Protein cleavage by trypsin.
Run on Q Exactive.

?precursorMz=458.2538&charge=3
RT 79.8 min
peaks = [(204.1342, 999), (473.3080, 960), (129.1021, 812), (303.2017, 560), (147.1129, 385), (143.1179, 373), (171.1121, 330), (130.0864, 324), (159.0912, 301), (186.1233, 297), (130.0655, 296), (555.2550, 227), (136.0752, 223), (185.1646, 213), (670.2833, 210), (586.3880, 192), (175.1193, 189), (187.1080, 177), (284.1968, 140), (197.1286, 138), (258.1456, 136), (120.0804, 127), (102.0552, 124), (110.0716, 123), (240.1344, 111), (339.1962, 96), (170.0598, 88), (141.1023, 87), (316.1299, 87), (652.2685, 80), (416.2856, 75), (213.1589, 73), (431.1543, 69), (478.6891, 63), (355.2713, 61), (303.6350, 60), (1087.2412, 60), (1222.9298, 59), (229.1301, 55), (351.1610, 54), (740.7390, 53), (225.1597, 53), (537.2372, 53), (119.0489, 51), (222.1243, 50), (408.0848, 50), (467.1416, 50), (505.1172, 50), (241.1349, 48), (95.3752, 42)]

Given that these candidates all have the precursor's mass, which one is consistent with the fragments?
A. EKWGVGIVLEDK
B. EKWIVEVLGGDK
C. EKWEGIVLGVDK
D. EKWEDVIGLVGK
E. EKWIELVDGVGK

Candidate D. b and y ions matched: 2 for A, 2 for B, 2 for C, 7 for D and 4 for E.

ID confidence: 99%
Ion assignments:
147.1129: y1
204.1342: y2
303.2017: y3
416.2856: y4
473.3080: y5
586.3880: y6
258.1456: b2
129.1021: y1-H2O
130.0864: y1-NH3
186.1233: y2-H2O
187.1080: y2-NH3
240.1344: b2-H2O
555.2550: b4-H2O
670.2833: b5-H2O
102.0552: a1
143.1179: int IG-CO
171.1121: int IG
185.1646: int VI-CO
213.1589: int VI
284.1968: int IGL
316.1299: int WE
431.1543: int WED
159.0912: imm W